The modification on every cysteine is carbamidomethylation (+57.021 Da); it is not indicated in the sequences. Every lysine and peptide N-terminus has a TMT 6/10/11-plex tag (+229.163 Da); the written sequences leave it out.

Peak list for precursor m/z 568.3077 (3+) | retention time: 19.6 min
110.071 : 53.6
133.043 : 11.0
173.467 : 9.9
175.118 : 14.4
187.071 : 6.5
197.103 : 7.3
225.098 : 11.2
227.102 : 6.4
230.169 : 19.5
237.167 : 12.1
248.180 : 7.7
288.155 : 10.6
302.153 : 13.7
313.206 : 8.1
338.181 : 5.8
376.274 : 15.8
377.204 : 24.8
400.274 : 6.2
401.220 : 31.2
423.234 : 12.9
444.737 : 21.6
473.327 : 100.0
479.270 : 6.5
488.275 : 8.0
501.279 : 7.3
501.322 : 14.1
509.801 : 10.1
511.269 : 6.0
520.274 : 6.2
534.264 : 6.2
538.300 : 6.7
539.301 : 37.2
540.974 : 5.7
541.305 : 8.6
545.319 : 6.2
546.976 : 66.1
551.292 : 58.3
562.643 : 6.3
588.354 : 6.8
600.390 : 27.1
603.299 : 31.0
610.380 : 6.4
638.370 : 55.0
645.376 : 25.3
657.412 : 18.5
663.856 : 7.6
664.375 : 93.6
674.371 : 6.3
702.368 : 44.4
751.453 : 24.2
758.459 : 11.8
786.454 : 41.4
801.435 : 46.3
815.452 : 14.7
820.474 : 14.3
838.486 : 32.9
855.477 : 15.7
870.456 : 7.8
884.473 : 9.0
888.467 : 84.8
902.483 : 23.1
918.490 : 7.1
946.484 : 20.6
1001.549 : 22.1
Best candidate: M[+15.9949]PEVISHLQTFR
Conf.: 0.99
Cleavages seen: 9 of 11
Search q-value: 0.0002
Protein match: Arp2/3 complex 34 kDa subunit (CTHT_0003440, G0RZM0)
Stretches of unproven order: P2-E3, T10-F11
Peak identities:
110.071 : 53.6 = imm(H)
133.043 : 11.0 = ?
173.467 : 9.9 = ?
175.118 : 14.4 = y1
187.071 : 6.5 = ?
197.103 : 7.3 = internal SH-CO
225.098 : 11.2 = internal SH
227.102 : 6.4 = internal PE
230.169 : 19.5 = cleaved tag
237.167 : 12.1 = ?
248.180 : 7.7 = ?
288.155 : 10.6 = ?
302.153 : 13.7 = ?
313.206 : 8.1 = ?
338.181 : 5.8 = internal ISH
376.274 : 15.8 = ?
377.204 : 24.8 = b1
400.274 : 6.2 = ?
401.220 : 31.2 = y6^2
423.234 : 12.9 = y3
444.737 : 21.6 = y7^2
473.327 : 100.0 = ?
479.270 : 6.5 = ?
488.275 : 8.0 = ?
501.279 : 7.3 = y8^2
501.322 : 14.1 = ?
509.801 : 10.1 = ?
511.269 : 6.0 = b7-H2O^2
520.274 : 6.2 = b7^2
534.264 : 6.2 = y4-NH3
538.300 : 6.7 = ?
539.301 : 37.2 = b3-CH4SO
540.974 : 5.7 = ?
541.305 : 8.6 = ?
545.319 : 6.2 = ?
546.976 : 66.1 = parent-CH4SO^3
551.292 : 58.3 = y4
562.643 : 6.3 = ?
588.354 : 6.8 = ?
600.390 : 27.1 = ?
603.299 : 31.0 = b3
610.380 : 6.4 = ?
638.370 : 55.0 = b4-CH4SO
645.376 : 25.3 = ?
657.412 : 18.5 = ?
663.856 : 7.6 = y11^2
664.375 : 93.6 = y5
674.371 : 6.3 = a4
702.368 : 44.4 = b4
751.453 : 24.2 = b5-CH4SO
758.459 : 11.8 = ?
786.454 : 41.4 = ?
801.435 : 46.3 = y6
815.452 : 14.7 = b5
820.474 : 14.3 = ?
838.486 : 32.9 = b6-CH4SO
855.477 : 15.7 = ?
870.456 : 7.8 = y7-H2O
884.473 : 9.0 = b6-H2O
888.467 : 84.8 = y7
902.483 : 23.1 = b6
918.490 : 7.1 = ?
946.484 : 20.6 = ?
1001.549 : 22.1 = y8
Probable co-eluting peptide: AVTVGECLGDPK, charge 3, m/z 568.65; its peaks: y1 376.27, b2 400.27, y2 473.33, b3 501.32, y3 588.35, b4 600.39, y4 645.38, b5 657.41, y5 758.46, b6 786.45, y6 918.49, b7 946.48

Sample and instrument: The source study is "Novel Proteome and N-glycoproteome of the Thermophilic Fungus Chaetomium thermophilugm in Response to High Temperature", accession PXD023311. Taxonomy: Thermochaetoides thermophila. Experimental condition: strain: CGMCC 3.17990; material: mycelium; medium: CCM medium; time: 3 days growth; temperature: 30, 50 and 55 °C mixed in one TMT set; fraction: 14. Digestion of the proteins employed trypsin. Precursors were fragmented using HCD; instrument: Q Exactive Plus.